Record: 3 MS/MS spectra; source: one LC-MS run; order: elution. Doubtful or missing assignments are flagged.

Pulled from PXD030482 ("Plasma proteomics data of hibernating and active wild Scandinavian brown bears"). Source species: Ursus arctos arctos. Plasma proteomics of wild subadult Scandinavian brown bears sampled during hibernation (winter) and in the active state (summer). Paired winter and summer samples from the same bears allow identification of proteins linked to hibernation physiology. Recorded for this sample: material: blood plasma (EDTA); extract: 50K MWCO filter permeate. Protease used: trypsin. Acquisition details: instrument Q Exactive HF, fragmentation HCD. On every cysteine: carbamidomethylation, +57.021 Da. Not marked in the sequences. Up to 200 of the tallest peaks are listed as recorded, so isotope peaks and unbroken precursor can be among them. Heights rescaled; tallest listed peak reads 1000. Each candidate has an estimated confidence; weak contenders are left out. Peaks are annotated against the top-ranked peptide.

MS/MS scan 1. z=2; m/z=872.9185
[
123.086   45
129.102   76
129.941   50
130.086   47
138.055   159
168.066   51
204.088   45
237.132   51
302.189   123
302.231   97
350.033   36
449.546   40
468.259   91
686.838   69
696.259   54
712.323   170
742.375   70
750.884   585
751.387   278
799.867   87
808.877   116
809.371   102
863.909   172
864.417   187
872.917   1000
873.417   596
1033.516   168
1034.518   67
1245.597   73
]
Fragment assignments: y8 (1033.516), y10 (1245.597), y12++ (750.884), b6 (712.323), b13++ (799.867), y1-H2O (129.102), y1-NH3 (130.086), y12-NH3++ (742.375), precursor-H2O++ (863.909), precursor++ (872.917), DVRP internal (468.259), y12++ iso1 (751.387), precursor-H2O++ iso1 (864.417), precursor++ iso1 (873.417), y8 iso1 (1034.518)
ID: EDVRPDTPRDECKK (prob. 90%)

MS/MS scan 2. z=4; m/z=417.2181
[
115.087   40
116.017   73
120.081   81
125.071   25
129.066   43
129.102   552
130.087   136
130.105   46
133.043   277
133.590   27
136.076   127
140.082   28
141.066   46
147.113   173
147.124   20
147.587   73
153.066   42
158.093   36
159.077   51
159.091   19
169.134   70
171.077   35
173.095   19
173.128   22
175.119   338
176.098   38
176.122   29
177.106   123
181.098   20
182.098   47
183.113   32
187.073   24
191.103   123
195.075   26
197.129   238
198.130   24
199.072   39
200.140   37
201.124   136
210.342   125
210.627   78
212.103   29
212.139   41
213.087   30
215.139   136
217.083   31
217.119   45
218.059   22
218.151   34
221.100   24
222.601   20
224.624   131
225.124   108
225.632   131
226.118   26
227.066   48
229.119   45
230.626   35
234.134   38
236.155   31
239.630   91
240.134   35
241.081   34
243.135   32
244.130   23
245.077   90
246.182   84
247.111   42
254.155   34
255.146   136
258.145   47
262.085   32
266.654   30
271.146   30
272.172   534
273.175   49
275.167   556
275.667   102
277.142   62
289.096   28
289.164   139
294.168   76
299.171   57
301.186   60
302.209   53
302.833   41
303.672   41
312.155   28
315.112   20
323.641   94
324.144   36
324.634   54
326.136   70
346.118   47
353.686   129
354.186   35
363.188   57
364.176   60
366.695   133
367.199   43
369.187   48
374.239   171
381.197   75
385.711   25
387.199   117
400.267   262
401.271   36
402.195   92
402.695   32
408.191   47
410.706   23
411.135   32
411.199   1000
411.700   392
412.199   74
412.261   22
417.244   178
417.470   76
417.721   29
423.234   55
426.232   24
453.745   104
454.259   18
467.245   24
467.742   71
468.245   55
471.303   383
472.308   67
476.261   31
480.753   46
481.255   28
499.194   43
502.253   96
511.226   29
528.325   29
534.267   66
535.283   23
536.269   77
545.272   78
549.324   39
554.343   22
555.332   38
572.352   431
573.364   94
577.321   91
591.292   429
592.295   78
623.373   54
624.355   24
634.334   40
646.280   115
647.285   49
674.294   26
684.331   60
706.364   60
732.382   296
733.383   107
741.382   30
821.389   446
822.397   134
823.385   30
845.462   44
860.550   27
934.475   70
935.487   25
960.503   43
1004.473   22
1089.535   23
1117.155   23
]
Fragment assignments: y1 (175.119), y6 (732.382), y6++ (366.695), y7 (845.462), y7++ (423.234), y8 (960.503), y8++ (480.753), y12++ (741.382), b6 (706.364), b6++ (353.686), b7 (821.389), b7++ (411.199), b8 (934.475), b8++ (467.742), y1-NH3 (158.093), b7-H2O++ (402.195), imm. F (120.081), y1 iso1 (176.122), b6++ iso1 (354.186), y6++ iso1 (367.199), b7-H2O++ iso1 (402.695), b7++ iso1 (411.700), b7++ iso2 (412.199), b8++ iso1 (468.245), y8++ iso1 (481.255), y6 iso1 (733.383), b7 iso1 (822.397)
ID: LAAM(ox)FRDLVFHSSR (prob. 80%)

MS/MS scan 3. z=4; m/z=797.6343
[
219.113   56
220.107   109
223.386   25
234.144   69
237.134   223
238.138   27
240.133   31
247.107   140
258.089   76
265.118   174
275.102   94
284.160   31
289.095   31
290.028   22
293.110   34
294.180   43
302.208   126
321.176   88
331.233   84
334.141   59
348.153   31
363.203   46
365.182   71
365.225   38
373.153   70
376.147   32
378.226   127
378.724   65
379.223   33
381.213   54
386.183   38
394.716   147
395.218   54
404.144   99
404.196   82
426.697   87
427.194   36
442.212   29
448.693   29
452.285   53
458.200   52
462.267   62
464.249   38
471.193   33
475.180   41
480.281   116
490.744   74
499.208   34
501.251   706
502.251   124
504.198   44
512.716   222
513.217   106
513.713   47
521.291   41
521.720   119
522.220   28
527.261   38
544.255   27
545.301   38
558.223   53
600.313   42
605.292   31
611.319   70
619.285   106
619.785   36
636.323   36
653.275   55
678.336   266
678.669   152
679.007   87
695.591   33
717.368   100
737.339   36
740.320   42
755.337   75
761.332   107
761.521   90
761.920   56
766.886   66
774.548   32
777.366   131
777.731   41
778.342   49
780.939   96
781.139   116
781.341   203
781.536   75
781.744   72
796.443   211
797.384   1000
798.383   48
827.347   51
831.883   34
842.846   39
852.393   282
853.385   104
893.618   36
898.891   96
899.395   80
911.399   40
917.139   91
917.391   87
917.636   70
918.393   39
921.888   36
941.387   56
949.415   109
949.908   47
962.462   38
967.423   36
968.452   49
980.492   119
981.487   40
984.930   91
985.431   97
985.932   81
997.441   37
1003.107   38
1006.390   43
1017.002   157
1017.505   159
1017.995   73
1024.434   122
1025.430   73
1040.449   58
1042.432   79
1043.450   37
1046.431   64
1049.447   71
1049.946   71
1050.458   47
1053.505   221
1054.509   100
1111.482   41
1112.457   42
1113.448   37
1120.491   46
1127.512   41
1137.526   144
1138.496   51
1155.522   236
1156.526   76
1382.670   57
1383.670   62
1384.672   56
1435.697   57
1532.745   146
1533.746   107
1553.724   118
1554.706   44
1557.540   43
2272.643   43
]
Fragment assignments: y3 (404.196), y4 (501.251), y5 (600.313), y9 (1053.505), y9++ (527.261), y13 (1553.724), y13++ (777.366), y18++ (1017.002), y18+++ (678.336), b2 (289.095), b5 (653.275), b6 (740.320), b7 (827.347), b8 (941.387), b8++ (471.193), b9 (1042.432), b9++ (521.720), b10 (1155.522), y3-H2O (386.183), b9-H2O (1024.434), b9-H2O++ (512.716), b10-H2O (1137.526), b10-NH3 (1138.496), b25-H2O++ (1383.670), PVS internal (284.160), PPV internal (294.180), PPVS internal (381.213), PPVSV internal (480.281), y4 iso1 (502.251), b9-H2O++ iso1 (513.217), b9++ iso1 (522.220), y18+++ iso1 (678.669), y18+++ iso2 (679.007), y18++ iso1 (1017.505), b9-H2O iso1 (1025.430), y9 iso1 (1054.509), b10 iso1 (1156.526)
ID: CQVQHSSNTLPPVSVPCKDPCPVVPPCK (prob. 90%)